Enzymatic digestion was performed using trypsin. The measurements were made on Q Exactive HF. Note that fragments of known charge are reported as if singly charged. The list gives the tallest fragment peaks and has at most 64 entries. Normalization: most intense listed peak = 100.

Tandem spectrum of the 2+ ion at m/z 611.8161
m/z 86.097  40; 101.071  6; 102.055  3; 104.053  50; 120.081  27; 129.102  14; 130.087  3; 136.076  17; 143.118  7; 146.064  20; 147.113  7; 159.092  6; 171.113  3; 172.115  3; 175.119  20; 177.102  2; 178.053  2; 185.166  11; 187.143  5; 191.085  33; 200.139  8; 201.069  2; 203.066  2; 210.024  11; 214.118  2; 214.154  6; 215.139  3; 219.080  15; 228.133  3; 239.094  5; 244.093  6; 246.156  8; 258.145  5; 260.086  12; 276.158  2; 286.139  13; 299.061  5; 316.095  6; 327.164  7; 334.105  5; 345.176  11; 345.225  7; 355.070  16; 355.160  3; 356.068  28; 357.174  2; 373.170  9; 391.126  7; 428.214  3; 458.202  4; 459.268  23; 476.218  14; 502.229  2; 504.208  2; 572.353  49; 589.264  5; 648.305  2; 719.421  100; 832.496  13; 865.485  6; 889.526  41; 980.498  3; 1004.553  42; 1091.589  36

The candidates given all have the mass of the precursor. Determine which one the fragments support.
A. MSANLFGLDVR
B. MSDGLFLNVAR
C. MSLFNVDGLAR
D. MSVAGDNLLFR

Option B, MSDGLFLNVAR.

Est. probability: 99%
Marked peaks: 175.12 y1 | 246.16 y2 | 345.23 y3 | 459.27 y4 | 572.35 y5 | 719.42 y6 | 832.50 y7 | 889.53 y8 | 1004.55 y9 | 1091.59 y10 | 219.08 b2 | 334.11 b3 | 391.13 b4 | 504.21 b5 | 201.07 b2-H2O | 316.10 b3-H2O | 191.09 a2 | 476.22 a5 | 143.12 GL-CO internal | 171.11 GL internal | 200.14 LN-CO internal | 203.07 SD internal | 214.12 NV internal | 228.13 LN internal | 260.09 SDG internal | 286.14 DGL internal | 373.17 SDGL internal | 86.10 immonium L/I | 104.05 immonium M | 120.08 immonium F